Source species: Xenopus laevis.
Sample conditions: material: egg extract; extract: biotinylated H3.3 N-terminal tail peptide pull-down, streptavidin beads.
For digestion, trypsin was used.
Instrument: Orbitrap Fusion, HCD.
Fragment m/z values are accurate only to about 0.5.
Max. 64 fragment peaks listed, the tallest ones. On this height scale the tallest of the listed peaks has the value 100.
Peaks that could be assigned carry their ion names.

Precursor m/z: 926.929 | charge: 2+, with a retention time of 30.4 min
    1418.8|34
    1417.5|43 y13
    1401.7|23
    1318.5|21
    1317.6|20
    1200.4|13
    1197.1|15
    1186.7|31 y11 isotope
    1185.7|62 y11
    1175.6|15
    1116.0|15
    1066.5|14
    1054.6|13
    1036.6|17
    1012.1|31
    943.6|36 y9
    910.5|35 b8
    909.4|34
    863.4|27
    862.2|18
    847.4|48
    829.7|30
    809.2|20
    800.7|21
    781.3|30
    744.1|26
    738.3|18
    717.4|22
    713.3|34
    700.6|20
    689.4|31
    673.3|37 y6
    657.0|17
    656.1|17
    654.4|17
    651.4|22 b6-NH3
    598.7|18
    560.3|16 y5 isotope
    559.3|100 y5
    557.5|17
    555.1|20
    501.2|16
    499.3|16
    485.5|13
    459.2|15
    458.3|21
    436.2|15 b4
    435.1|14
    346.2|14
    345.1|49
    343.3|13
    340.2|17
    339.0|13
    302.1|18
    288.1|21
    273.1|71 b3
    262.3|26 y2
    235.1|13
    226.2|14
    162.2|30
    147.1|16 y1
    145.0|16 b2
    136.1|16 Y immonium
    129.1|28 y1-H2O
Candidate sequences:
1) SGQYTMNQGNVNPSLDK (prob. 0.99)
Mods: none
Formula: C76H121N23O29S
Bond coverage: 9 of 16
Order not fixed by the main ion series: S1-G2, T5-M6, N7-Q8, G9-V11, P13-L15